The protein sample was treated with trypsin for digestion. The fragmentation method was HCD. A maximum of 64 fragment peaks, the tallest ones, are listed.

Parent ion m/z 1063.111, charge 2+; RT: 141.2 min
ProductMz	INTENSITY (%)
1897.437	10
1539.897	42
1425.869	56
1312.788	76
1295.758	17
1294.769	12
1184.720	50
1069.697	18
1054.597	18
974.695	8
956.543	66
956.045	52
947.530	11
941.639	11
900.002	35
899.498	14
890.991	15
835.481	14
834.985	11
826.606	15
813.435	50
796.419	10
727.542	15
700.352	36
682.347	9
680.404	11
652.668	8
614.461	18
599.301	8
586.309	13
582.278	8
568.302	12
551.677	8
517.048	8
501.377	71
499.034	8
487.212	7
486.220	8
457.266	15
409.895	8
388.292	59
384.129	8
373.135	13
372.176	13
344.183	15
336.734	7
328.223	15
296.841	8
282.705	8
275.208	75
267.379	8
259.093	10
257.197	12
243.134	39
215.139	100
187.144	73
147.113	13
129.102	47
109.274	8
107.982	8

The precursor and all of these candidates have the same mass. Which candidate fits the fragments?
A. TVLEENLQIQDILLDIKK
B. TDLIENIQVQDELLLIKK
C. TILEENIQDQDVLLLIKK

Candidate C: TILEENIQDQDVLLLIKK.

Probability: 99%
Fragment ions: 147.113 (y1), 275.208 (y2), 388.292 (y3), 501.377 (y4), 614.461 (y5), 727.542 (y6), 826.606 (y7), 941.639 (y8), 1069.697 (y9), 1184.720 (y10), 1312.788 (y11), 1425.869 (y12), 834.985 (y14^2), 899.498 (y15^2), 956.045 (y16^2), 215.139 (b2), 328.223 (b3), 457.266 (b4), 586.309 (b5), 700.352 (b6), 813.435 (b7), 129.102 (y1-H2O), 257.197 (y2-H2O), 1294.769 (y11-H2O), 1295.758 (y11-NH3), 890.991 (y15-NH3^2), 947.530 (y16-NH3^2), 568.302 (b5-H2O), 682.347 (b6-H2O), 187.144 (a2), 1054.597 (prec-NH3^2), 243.134 (internal-LE), 259.093 (internal-EE), 372.176 (internal-LEE), 373.135 (internal-EEN), 486.220 (internal-LEEN), 835.481 (y14^2 isotope), 956.543 (y16^2 isotope)